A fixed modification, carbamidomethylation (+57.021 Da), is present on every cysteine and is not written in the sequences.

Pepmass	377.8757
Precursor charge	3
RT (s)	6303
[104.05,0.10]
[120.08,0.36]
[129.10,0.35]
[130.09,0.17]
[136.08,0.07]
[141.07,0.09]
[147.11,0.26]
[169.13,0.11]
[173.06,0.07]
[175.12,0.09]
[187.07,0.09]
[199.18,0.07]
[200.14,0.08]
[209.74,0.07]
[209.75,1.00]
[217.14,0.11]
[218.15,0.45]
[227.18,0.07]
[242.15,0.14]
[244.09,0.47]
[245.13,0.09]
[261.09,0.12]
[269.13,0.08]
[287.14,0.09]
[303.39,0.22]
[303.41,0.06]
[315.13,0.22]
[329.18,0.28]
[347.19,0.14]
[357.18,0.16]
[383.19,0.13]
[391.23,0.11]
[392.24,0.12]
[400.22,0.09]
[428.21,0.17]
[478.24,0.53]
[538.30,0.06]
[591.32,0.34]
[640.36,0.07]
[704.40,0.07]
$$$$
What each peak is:
- 147.11: y1 +K
- 218.15: y2 +A
- 347.19: y3 +E
- 478.24: y4 +M
- 591.32: y5 +L
- 704.40: y6 +L
- 187.07: b2 +AD
- 244.09: b3 +G
- 315.13: b4 +A
- 428.21: b5 +L
- 129.10: y1-18
- 130.09: y1-17
- 200.14: y2-18
- 329.18: y3-18
- 287.14: a4
- 400.22: a5
- 173.06: int. DG
- 199.18: int. LL-28
- 217.14: int. LM-28
- 227.18: int. LL
- 242.15: int. GAL
- 245.13: int. LM
- 261.09: int. ME
- 357.18: int. DGAL
- 104.05: imm. M
Sequence: ADGALLLMEAK
Certainty: 0.99
Formula: C49H86N12O16S | Precursor error: +4.2 ppm | Protein match: ATP synthase subunit b, mitochondrial (ATPsynB, Q94516) | Position in protein: 150-160 | Order taken from the database: A1-D2

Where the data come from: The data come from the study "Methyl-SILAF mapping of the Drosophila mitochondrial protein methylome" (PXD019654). The sample was taken from Drosophila melanogaster. The protein sample was treated with trypsin for digestion. Fragmentation was carried out by HCD.